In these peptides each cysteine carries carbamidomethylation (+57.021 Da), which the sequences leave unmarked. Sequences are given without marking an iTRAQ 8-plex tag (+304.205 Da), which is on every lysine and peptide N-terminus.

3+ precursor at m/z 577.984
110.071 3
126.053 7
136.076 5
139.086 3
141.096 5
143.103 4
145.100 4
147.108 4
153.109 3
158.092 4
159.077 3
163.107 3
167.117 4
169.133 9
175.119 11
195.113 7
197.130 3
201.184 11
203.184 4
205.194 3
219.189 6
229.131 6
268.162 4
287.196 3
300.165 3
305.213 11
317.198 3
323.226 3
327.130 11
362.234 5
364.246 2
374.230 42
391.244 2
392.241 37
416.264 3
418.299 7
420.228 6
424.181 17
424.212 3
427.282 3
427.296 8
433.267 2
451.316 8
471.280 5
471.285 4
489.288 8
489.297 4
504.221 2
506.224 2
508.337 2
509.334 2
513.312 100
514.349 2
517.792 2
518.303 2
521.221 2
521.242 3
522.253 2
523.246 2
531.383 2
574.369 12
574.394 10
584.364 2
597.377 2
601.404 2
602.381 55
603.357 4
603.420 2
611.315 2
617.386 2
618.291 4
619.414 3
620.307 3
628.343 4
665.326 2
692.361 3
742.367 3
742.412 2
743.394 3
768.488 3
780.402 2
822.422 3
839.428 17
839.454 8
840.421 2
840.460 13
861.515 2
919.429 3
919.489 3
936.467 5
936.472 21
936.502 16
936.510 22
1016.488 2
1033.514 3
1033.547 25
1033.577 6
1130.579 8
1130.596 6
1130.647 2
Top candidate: SPLPPPPNDPVAAR (confidence 99%)
Molecular formula: C71[13C]7H126N21[15N]O22; Backbone bonds with an ion: 12 of 13; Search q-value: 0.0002; Residues the ladder does not order: none
Annotation: y1-NH3 = 158.092 | internal PP-CO = 167.117 | internal PV-CO = 169.133 | y1 = 175.119 | internal PP = 195.113 | internal PV = 197.130 | y2-NH3 = 229.131 | internal PVA = 268.162 | y3-NH3 = 300.165 | whole tag = 305.213 | y3 = 317.198 | internal PND = 327.130 | a1 = 364.246 | b1 = 392.241 | y4 = 416.264 | y8++ = 420.228 | internal PPND = 424.181 | b2-H2O = 471.285 | b2 = 489.297 | y5 = 513.312 | internal PPPND = 521.242 | internal PNDPV = 523.246 | a3 = 574.394 | b3-H2O = 584.364 | b3 = 602.381 | y6-NH3 = 611.315 | internal PPPPND = 618.291 | internal PPNDPV = 620.307 | y6 = 628.343 | y7 = 742.367 | y8-NH3 = 822.422 | y8 = 839.428 | y8 iso1 = 840.421 | y9-NH3 = 919.489 | y9 = 936.502 | y10-NH3 = 1016.488 | y10 = 1033.547 | y11 = 1130.596

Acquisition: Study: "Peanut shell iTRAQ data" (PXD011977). Sample species: Arachis hypogaea. The sample: run type: fraction series; material: shell; extract: high-pH reversed-phase peptide fraction; itraq channels: mixed treatment conditions. Proteolytic enzyme: trypsin. Mass spectrometer used: TripleTOF 5600.